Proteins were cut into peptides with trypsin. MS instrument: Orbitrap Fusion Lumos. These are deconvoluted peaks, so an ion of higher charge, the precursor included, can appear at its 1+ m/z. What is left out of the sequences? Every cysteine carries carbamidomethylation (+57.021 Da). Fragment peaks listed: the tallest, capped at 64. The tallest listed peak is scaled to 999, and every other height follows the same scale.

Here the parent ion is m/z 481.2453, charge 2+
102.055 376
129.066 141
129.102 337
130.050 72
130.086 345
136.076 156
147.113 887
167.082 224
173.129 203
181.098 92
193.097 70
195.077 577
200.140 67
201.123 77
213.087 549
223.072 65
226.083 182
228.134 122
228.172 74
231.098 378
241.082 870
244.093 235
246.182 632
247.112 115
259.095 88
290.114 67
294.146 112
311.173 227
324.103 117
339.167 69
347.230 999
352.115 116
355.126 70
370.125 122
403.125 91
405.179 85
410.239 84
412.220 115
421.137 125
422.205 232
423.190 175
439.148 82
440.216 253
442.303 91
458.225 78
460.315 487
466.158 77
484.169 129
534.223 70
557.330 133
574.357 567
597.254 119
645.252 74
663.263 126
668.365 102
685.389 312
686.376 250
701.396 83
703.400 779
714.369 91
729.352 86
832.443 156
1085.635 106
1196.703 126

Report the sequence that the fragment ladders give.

The precursor ion (m/z 481.2453, charge 2+) has a neutral mass of 960.476 Da.

The y ladder begins at 19.018 (water plus a proton) and is read from the C-terminus:
y1 147.113: +128.095 = K
y2 246.182: +99.069 = V
y3 347.230: +101.048 = T
y4 460.315: +113.085 = L/I
y5 574.357: +114.042 = N
y6 703.400: +129.043 = E
y7 832.443: +129.043 = E
What remains between the final y ion and the whole peptide (MH+)? 129.04 = E

Result: EEENLTVK, 960.476 Da (calculated). Note that the steps do not separate L from I.

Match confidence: very high, 99%
Fragment matches:
m/z 102.055: a1
m/z 129.102: y1-H2O
m/z 130.086: y1-NH3
m/z 147.113: y1
m/z 173.129: TV-CO internal
m/z 200.140: NL-CO internal
m/z 201.123: TV internal
m/z 226.083: EN-H2O internal
m/z 228.134: NL internal
m/z 228.172: y2-H2O
m/z 231.098: a2
m/z 241.082: b2-H2O
m/z 244.093: EN internal
m/z 246.182: y2
m/z 259.095: b2
m/z 347.230: y3
m/z 370.125: b3-H2O
m/z 442.303: y4-H2O
m/z 458.225: ENLT internal
m/z 460.315: y4
m/z 484.169: b4-H2O
m/z 557.330: y5-NH3
m/z 574.357: y5
m/z 597.254: b5-H2O
m/z 685.389: y6-H2O
m/z 686.376: y6-NH3
m/z 703.400: y6
m/z 832.443: y7